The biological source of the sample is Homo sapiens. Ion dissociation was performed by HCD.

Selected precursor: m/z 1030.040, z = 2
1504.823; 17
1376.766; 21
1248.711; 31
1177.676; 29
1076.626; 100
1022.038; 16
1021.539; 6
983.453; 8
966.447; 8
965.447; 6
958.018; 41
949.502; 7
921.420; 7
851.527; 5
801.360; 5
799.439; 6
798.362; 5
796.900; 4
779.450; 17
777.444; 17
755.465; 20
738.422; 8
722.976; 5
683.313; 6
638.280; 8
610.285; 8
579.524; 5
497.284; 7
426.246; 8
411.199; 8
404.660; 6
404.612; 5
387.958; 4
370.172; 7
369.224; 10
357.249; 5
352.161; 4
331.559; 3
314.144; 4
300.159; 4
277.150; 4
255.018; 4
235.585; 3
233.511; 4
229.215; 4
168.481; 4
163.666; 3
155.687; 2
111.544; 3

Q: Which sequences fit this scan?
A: SGPGAGQQQATPGALLQAGPPR [firm]

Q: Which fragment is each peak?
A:
ion	m/z
int(GQQ)	314.14
b5-H2O	352.16
y3	369.22
b5	370.17
int(PGAGQ)	411.20
y4	426.25
y5	497.28
b8	683.31
y7	738.42
y20-NH3^2	949.50
y20^2	958.02
b11-H2O	965.45
b11	983.45
parent-NH3^2	1021.54
y11	1076.63
y12	1177.68
y13	1248.71
y14	1376.77
y15	1504.82

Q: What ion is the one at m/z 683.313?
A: m/z 683.313 is b8: the first 8 residues (SGPGAGQQ), charge 1+.